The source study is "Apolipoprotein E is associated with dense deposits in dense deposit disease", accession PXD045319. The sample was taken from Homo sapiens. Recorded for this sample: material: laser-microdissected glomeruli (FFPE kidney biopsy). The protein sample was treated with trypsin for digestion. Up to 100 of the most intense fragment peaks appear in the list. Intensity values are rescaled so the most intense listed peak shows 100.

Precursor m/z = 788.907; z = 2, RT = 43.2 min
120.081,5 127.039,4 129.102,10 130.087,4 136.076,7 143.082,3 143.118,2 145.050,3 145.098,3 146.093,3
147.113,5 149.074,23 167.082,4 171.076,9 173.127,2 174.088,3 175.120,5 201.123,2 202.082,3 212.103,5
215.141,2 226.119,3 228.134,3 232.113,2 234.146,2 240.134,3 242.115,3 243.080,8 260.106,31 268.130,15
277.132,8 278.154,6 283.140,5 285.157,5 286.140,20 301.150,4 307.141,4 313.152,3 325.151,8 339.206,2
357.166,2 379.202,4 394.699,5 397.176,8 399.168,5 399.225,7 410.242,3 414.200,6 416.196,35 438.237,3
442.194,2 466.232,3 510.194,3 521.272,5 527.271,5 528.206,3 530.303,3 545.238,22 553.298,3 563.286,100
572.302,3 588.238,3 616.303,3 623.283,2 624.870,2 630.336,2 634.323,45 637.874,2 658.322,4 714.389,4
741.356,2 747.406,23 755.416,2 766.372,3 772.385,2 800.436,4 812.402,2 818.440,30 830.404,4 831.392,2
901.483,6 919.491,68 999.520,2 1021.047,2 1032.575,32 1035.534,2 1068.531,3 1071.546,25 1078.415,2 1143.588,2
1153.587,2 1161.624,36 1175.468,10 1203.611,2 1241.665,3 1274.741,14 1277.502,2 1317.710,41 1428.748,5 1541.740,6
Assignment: MQK(+27.99)EITALAPSTMK
Match confidence: probable, 90%
Other contenders: none in contention
Chemical formula: C67H117N17O22S2; Monoisotopic mass: 1575.8001 Da; Explained intensity: 68%; Backbone bonds with an ion: 12 of 13; Precursor neutral mass: 1575.799 Da; Order taken from the database: M1-Q2
Fragment ions:
* 129.102 = y1-H2O
* 130.087 = y1-NH3
* 147.113 = y1
* 215.141 = internal-IT
* 232.113 = a2
* 243.080 = b2-NH3
* 260.106 = b2
* 268.130 = internal-K(+27.99)E-H2O
* 278.154 = y2
* 285.157 = internal-QK(+27.99)
* 286.140 = internal-K(+27.99)E
* 379.202 = y3
* 399.168 = b3-NH3
* 399.225 = internal-K(+27.99)EI
* 414.200 = internal-QK(+27.99)E
* 416.196 = b3
* 466.232 = y4
* 528.206 = b4-NH3
* 545.238 = b4
* 563.286 = y5
* 572.302 = y11-H2O++
* 634.323 = y6
* 658.322 = b5
* 741.356 = b6-H2O
* 747.406 = y7
* 800.436 = y8-H2O
* 812.402 = b7-H2O
* 818.440 = y8
* 830.404 = b7
* 901.483 = y9-H2O
* 919.491 = y9
* 1032.575 = y10
* 1161.624 = y11
* 1317.710 = y12
* 1428.748 = y13-NH3